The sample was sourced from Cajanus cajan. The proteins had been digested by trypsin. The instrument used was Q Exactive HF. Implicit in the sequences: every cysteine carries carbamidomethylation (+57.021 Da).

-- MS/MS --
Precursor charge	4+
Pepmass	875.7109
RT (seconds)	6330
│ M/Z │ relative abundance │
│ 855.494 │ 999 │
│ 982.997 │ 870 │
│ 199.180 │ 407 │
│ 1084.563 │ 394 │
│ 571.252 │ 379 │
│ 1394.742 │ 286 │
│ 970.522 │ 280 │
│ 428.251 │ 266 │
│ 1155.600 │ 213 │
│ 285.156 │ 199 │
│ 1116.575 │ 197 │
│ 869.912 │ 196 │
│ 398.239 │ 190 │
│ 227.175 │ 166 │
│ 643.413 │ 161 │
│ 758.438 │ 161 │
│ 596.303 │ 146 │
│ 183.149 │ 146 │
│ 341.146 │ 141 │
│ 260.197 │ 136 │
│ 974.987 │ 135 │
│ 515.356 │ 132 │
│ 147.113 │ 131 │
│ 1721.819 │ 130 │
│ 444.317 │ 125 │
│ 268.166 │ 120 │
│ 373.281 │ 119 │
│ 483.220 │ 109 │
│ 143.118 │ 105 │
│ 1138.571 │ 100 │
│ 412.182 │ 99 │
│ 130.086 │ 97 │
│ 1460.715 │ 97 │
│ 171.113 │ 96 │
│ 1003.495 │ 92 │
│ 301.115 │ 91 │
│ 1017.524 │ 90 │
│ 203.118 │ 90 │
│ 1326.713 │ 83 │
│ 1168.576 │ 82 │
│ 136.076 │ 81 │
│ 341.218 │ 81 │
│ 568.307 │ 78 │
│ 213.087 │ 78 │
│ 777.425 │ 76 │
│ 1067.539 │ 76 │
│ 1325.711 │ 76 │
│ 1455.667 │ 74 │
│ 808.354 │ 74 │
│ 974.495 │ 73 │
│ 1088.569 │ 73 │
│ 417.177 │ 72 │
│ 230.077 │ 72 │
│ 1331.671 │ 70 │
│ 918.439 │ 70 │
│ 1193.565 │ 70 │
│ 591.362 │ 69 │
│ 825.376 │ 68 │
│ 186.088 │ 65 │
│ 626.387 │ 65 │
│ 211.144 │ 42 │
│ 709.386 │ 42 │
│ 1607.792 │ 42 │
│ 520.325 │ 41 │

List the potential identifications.
IINGLNFEDKLHPGGPFDPLGLANDPDQAALLK - 0.99

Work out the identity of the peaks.
ion	m/z
y8	855.494
b18^2	982.997
a2	199.180
y10	1084.563
PGGPFD internal	571.252
b12	1394.742
y9	970.522
y8^2	428.251
y11	1155.600
ING internal	285.156
b21^2	1116.575
b4	398.239
b2	227.175
y6	643.413
y7	758.438
PDQAAL internal	596.303
PL-28 internal	183.149
PDQ internal	341.146
y2	260.197
y5	515.356
y1	147.113
y4	444.317
PLG internal	268.166
y3	373.281
PDQAA internal	483.220
GL-28 internal	143.118
y11-17	1138.571
PDQA internal	412.182
y1-17	130.086
GL internal	171.113
AND internal	301.115
y13 13C	1326.713
b3	341.218
b16^3	568.307
DP internal	213.087
y10-17	1067.539
y13	1325.711
GPFD internal	417.177
ND internal	230.077
AN internal	186.088
y6-17	626.387
PL internal	211.144

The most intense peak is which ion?
Ion: y8. m/z: 855.494. Corresponds to the last 8 residues (PDQAALLK), charge 1+.

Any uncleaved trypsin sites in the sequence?
Missed after K10; count 1.